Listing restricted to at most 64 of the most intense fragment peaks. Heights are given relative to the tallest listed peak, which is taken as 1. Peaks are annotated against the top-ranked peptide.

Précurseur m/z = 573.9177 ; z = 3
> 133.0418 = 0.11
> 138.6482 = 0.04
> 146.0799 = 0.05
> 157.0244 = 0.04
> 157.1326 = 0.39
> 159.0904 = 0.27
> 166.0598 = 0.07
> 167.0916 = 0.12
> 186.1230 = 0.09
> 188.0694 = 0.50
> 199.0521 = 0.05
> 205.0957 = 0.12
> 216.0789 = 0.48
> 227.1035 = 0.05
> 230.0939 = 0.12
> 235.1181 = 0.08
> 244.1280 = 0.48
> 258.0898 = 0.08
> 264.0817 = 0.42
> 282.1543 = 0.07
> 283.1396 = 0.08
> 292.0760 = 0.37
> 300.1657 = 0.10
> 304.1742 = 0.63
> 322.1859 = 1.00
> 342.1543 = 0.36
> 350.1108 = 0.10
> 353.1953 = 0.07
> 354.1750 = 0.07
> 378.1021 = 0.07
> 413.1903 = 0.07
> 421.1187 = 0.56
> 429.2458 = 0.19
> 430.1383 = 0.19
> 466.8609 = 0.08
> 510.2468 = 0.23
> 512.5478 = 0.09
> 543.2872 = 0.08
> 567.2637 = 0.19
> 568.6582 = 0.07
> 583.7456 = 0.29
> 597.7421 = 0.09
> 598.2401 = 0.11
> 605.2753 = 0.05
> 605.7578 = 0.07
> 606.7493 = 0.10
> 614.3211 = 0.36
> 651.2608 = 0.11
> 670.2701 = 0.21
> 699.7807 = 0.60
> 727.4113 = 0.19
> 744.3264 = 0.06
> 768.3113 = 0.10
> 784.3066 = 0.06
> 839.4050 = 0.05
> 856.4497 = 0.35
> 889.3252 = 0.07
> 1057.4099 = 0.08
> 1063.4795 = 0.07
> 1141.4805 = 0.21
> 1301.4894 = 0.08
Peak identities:
- immonium C(cam), 133.0418
- a2, 157.1326
- immonium W, 159.0904
- y1, 205.0957
- b3-H2O, 304.1742
- b3, 322.1859
- y2, 342.1543
- y3, 413.1903
- int(PC(+57.02)GD), 430.1383
- y11+++, 466.8609
- y4, 510.2468
- b10++, 605.7578
- y10++, 651.2608
- y5, 670.2701
- y11++, 699.7807
- y12++, 768.3113
- y6, 784.3066
- y9, 1141.4805
- y10, 1301.4894
Peptide call: AIHPC(+57.02)GDK(+57.02)NC(+57.02)PAHW
Estimated probability: 55%
Other possibilities: AIHPC(+57.02)GD(+57.02)KNC(+57.02)PAHW (confidence 20%)
Measured neutral mass: 1718.731 Da

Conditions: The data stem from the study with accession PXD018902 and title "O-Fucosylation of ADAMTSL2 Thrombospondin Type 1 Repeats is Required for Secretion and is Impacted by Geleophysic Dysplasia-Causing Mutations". Derived from Mus musculus. Experimental condition: strain: HEK293T (expression host); material: purified recombinant ADAMTSL2-Myc-6xHis protein. For digestion, chymotrypsin was used. Acquisition details: instrument Q Exactive, fragmentation HCD.